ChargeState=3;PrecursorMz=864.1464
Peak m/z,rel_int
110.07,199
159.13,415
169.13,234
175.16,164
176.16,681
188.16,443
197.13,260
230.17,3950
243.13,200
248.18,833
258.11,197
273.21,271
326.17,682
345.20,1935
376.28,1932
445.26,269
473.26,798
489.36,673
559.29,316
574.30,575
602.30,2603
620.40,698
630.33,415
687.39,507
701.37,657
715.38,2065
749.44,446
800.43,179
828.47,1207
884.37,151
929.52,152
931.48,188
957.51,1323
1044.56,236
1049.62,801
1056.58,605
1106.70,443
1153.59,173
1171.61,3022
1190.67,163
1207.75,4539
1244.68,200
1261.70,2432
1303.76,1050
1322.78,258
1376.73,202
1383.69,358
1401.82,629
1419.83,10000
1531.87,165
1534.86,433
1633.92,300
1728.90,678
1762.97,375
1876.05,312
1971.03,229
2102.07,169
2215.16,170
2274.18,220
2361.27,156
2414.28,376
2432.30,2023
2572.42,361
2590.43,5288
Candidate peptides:
1. [TMT6plex]-DQEIIEVDPDTK[TMT6plex]EMLK[TMT6plex] (prob. 99%)
Modifications: a TMT 6/10/11-plex tag on the N-terminus, a TMT 6/10/11-plex tag on K12 and a TMT 6/10/11-plex tag on K16
Elemental formula: C105[13C]12H195N22[15N]3O37S
Calculated monoisotopic mass: 2589.4180 Da
Mass error: -0.2 ppm
Share of listed intensity explained: 76%
Backbone bonds with an ion: 15 of 15
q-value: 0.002
Protein's organism: Homo sapiens
Neutral mass: 2589.417 Da
Peptide ends: one end was not made by the enzyme
Residues the ladder does not order: none
Fragment annotation: [(230.17, "cleaved tag"), (243.13, "int EI"), (258.11, "int QE"), (345.20, "b1"), (376.28, "y1"), (445.26, "a2"), (473.26, "b2"), (489.36, "y2"), (574.30, "a3"), (602.30, "b3"), (620.40, "y3"), (687.39, "a4"), (715.38, "b4"), (749.44, "y4"), (800.43, "int PDTK[TMT6plex]E"), (828.47, "b5"), (929.52, "y12-H2O++"), (931.48, "int PDTK[TMT6plex]EM"), (957.51, "b6"), (1056.58, "b7"), (1106.70, "y5"), (1153.59, "b8-H2O"), (1171.61, "b8"), (1207.75, "y6"), (1322.78, "y7"), (1383.69, "b10"), (1401.82, "y8-H2O"), (1419.83, "y8"), (1534.86, "y9"), (1633.92, "y10"), (1762.97, "y11"), (1876.05, "y12"), (1971.03, "b13"), (2102.07, "b14"), (2215.16, "b15"), (2590.43, "precursor")]

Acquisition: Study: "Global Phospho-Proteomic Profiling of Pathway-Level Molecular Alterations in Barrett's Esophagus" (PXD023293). In terms of species, the sample is from Homo sapiens. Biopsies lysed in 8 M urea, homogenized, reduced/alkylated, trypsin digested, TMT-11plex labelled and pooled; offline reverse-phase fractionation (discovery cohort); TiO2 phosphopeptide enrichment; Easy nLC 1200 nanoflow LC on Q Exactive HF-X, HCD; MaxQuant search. Sample conditions: material: esophageal biopsy; multiplexed: Barrett's esophagus, paired adjacent normal and non-Barrett's control biopsies. Digestion enzyme: trypsin. MS/MS acquired on Q Exactive HF-X. Multiply charged fragments may be listed at their singly charged m/z, since the data were charge-deconvoluted.